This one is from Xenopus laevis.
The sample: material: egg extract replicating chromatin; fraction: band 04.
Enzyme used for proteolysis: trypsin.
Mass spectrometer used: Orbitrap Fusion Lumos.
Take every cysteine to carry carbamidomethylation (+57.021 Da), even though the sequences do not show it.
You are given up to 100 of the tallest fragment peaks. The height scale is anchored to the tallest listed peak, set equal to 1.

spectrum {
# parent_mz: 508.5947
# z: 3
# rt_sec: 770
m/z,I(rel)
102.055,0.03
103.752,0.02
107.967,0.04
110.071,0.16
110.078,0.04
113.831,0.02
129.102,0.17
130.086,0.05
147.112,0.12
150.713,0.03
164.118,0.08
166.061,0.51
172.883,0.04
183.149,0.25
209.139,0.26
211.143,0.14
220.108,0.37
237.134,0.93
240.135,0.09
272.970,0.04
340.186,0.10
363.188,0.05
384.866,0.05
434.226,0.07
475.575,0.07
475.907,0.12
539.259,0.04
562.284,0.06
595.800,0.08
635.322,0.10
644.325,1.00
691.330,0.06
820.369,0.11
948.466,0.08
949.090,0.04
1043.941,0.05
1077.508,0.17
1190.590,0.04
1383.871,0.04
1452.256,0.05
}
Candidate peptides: {"VHPLEKEEQASEK": "99%"}
Molecular formula: C65H106N18O24
Cleavages seen: 11 of 12
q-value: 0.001
Order not shown by the fragments: S11-E12
Fragment ions:
imm E	102.06
imm H	110.07
y1-H2O+	129.10
y1-NH3+	130.09
y1+	147.11
PL-CO internal	183.15
a2+	209.14
PL internal	211.14
b2+	237.13
PLE internal	340.19
y3+	363.19
y4+	434.23
y12+++	475.58
y12+++ M+1	475.91
y9++	539.26
y5+	562.28
y10++	595.80
y11-H2O++	635.32
y11++	644.33
y6+	691.33
y7+	820.37
y8+	948.47
y9+	1077.51
y10+	1190.59